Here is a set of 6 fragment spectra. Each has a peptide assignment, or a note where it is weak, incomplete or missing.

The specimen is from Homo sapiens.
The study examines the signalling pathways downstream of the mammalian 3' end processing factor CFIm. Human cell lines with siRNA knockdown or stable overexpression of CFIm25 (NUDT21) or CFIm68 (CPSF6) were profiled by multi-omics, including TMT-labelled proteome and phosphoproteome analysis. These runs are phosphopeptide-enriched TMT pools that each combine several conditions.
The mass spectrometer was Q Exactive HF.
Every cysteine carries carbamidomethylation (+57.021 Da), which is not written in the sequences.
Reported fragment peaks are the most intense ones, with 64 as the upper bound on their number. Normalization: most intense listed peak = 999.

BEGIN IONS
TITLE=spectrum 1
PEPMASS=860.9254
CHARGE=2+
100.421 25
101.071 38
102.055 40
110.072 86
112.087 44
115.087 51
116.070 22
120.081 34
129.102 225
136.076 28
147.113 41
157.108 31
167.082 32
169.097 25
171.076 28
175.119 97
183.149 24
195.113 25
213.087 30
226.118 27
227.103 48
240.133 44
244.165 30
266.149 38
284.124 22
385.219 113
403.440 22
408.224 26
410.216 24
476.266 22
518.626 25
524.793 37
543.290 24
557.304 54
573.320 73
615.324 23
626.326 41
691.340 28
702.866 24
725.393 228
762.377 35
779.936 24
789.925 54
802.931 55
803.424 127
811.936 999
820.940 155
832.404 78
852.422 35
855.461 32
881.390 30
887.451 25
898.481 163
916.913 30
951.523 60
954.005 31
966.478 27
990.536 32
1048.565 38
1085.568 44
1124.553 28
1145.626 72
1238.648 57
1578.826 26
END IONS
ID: none found

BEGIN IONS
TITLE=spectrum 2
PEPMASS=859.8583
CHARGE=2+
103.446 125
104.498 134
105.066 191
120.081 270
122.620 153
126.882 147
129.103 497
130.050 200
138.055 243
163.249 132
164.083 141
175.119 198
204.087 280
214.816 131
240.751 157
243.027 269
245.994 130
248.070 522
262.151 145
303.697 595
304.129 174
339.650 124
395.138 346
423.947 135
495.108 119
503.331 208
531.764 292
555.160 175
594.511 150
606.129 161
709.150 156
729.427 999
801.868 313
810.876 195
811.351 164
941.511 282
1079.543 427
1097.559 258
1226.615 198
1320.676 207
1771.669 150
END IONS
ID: SCFESS[Phospho]PDPELKSR [0.70] / SCFES[Phospho]SPDPELKSR [0.30]
Interpreted peaks under the best match:
ion	m/z
immonium F	120.08
y1	175.12
b2	248.07
y2	262.15
b3	395.14
y4	503.33
y6	729.43
precursor-H3PO4^2+	810.88
y8	941.51
y10-H3PO4	1097.56
y11-H3PO4	1226.62

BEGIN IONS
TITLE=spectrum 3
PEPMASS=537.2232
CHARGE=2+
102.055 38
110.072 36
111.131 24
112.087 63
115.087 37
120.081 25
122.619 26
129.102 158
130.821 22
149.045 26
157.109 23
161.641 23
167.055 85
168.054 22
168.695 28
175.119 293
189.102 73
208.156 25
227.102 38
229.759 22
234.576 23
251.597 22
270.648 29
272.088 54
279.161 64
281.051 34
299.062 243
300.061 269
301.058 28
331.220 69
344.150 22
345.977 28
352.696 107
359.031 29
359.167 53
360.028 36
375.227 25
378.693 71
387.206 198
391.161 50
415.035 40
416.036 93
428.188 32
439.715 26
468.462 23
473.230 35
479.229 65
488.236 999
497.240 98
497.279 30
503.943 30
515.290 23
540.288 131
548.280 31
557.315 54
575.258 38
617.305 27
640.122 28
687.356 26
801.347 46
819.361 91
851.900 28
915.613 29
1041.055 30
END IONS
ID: SDS[Phospho]FPERR [0.85] / S[Phospho]DSFPERR [0.05] / RSDS[Phospho]FPER [0.05]
Precursor mass error: -1.9 ppm | Intensity explained: 49%
Interpreted peaks under the best match:
ion	m/z
immonium E	102.06
immonium R-NH3	112.09
immonium F	120.08
y1-H2O	157.11
y1	175.12
int(PE)	227.10
y4-NH3^2+	270.65
b3-H3PO4	272.09
y4^2+	279.16
y2	331.22
y5^2+	352.70
y6-H3PO4^2+	387.21
precursor-H3PO4^2+	488.24
y4-NH3	540.29
y4	557.32
y5-NH3	687.36
b7-H3PO4	801.35

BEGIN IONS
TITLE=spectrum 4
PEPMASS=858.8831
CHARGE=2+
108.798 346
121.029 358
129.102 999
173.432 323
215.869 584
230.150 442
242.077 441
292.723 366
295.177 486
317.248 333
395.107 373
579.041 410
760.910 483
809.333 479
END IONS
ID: unidentified

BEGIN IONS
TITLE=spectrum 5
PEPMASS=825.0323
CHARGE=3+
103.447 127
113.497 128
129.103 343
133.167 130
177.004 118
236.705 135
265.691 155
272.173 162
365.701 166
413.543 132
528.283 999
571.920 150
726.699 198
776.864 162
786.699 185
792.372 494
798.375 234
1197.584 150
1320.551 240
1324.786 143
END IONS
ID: unknown

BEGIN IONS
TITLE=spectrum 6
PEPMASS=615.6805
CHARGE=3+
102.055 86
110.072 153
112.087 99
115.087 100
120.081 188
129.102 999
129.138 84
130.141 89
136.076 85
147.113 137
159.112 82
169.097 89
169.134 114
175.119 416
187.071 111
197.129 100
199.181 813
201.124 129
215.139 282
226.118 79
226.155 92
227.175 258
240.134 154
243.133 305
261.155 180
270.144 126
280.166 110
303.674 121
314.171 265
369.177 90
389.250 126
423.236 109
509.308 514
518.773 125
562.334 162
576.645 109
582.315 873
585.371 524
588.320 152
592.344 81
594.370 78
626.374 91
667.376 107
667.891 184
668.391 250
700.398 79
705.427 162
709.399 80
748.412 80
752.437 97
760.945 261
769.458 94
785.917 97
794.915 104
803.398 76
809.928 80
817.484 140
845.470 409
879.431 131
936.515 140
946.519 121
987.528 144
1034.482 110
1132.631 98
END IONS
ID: IISVT[Phospho]PVKNIDPVKNK [0.95]
Precursor mass error: +1.3 ppm | Intensity explained: 35%
Interpreted peaks:
ion	m/z
y1-H2O	129.10
y1	147.11
a2	199.18
b2	227.18
y2	261.16
y3	389.25
y5	585.37
y11^2+	626.37
int(PVKNID)	667.38
y12-H3PO4^2+	667.89
y12-H3PO4^2+ isotope	668.39
y6	700.40
y14-H3PO4^2+	760.95
y14^2+	809.93
y15-H3PO4^2+	817.48